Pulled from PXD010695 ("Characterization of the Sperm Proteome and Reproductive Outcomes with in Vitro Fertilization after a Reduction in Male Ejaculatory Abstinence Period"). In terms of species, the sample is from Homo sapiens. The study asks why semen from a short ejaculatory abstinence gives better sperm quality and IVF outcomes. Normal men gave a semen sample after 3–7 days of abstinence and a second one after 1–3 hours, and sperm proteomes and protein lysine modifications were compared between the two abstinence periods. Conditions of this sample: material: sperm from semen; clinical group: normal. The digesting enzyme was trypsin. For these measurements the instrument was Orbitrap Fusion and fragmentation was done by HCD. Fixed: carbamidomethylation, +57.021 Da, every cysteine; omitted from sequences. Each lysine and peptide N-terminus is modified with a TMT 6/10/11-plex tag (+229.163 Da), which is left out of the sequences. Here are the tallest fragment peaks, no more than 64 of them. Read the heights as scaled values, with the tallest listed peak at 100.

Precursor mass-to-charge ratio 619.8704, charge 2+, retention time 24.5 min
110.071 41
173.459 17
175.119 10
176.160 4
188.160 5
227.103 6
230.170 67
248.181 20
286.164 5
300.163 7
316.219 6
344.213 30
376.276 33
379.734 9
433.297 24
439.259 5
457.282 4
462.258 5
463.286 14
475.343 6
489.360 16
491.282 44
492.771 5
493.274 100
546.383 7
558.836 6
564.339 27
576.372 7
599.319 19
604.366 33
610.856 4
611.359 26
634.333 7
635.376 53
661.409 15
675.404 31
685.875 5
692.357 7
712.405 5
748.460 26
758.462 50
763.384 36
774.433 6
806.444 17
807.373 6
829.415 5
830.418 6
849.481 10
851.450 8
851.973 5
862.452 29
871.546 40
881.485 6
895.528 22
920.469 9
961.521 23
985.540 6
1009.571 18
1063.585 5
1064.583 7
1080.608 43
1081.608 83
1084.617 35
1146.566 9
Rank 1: NFIAMGK - confident, 99%
Modified residues: only the fixed ones; Calculated monoisotopic mass: 1237.7259 Da; Matched intensity: 37%; Backbone bonds with an ion: 6 of 6; Order not shown by the fragments: none
Marked peaks: 376.276: y(1) +K; 433.297: y(2) +G; 564.339: y(3) +M; 635.376: y(4) +A; 748.460: y(5) +I; 895.528: y(6) +F; 344.213: b(1) +N; 491.282: b(2) +F; 604.366: b(3) +I; 675.404: b(4) +A; 806.444: b(5) +M; 316.219: a(1); 463.286: a(2); 576.372: a(3); 611.359: precursor-NH3++; 230.170: whole tag